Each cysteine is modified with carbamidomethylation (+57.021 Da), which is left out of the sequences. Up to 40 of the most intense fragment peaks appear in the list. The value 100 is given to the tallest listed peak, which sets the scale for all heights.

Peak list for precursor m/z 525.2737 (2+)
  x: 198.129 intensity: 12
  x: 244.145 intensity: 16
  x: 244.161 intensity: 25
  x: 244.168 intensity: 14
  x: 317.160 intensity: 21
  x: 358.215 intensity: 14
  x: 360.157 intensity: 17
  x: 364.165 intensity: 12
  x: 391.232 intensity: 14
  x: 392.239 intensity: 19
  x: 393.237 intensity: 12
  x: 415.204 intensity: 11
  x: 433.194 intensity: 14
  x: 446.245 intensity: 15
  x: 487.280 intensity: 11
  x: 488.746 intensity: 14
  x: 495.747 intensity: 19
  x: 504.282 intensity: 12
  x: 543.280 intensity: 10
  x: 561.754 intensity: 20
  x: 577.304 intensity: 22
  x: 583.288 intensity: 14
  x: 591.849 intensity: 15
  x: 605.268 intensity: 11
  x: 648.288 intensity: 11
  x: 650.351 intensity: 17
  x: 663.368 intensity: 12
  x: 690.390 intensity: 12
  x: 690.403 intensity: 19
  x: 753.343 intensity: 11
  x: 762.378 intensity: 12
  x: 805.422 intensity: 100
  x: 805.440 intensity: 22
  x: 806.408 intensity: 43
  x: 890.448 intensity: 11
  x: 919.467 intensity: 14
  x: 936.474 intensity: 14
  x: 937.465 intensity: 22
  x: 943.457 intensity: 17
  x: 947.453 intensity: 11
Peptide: LMDIWFPK - very high
Mods: none | Elemental formula: C52H76N10O11S | Precursor error: -8.3 ppm | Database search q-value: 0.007 | Protein match: 2,3-diketo-5-methylthiopentyl-1-phosphate enolase (NEF87_003842, A0ABY6HYZ9) | Location: 135-142 | Protein's organism: Candidatus Lokiarchaeum | Precursor neutral mass: 1048.533 Da
Assigned peaks: y6 (805.422) | y4 (577.304) | y5 (690.403) | b3 (360.157) | y7 (936.474) | y3 (391.232) | y2 (244.168)

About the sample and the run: The origin of the sample is Candidatus Lokiarchaeum ossiferum. Conditions of this sample: material: formaldehyde-crosslinked cell lysate; treatment: anti-Lokiactin antibody pull-down; extract: immunoprecipitation, on-bead digest. The sample was digested using trypsin. The experiment used timsTOF HT as its mass spectrometer.